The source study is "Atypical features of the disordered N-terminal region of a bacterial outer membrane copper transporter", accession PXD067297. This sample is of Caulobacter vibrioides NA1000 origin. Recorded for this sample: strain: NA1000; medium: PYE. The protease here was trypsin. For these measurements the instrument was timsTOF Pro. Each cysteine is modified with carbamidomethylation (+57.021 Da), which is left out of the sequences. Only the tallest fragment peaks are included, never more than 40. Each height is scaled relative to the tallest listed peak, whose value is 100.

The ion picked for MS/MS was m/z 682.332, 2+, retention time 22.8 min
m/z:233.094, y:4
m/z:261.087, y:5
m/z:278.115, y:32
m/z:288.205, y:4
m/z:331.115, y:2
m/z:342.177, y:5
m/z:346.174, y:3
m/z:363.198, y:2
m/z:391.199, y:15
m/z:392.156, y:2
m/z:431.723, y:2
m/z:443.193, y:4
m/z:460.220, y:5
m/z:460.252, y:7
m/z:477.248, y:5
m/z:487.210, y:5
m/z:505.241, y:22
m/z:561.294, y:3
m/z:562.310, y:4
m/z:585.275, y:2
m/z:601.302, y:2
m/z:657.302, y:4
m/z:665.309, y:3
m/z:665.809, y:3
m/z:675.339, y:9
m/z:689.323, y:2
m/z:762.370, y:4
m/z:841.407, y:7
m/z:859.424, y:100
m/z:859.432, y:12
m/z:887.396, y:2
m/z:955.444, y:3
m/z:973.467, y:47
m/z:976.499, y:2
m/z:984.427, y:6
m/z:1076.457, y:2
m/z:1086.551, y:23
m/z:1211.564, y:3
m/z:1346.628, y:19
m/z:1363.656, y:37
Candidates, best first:
* YNINPSNTGN[+0.9840]LR (secure, 98%)
Mods: deamidation on N10 | Monoisotopic mass: 1362.6528 Da | Bonds covered: 8 of 11 | Protein: TonB-dependent receptor (CCNA_00210, A0A0H3C4Q2) | Residues: 300-311 | Measured neutral mass: 1362.649 Da
Marked peaks: 261.087 b2-NH3; 278.115 b2; 288.205 y2; 342.177 NIN internal; 363.198 a3; 391.199 b3; 460.252 y4; 505.241 b4; 561.294 y5; 585.275 b5-NH3; 675.339 y6; 689.323 b6; 762.370 y7; 841.407 y8-H2O; 859.424 y8; 887.396 b8-NH3; 955.444 y9-H2O; 973.467 y9; 1076.457 b10; 1086.551 y10; 1363.656 precursor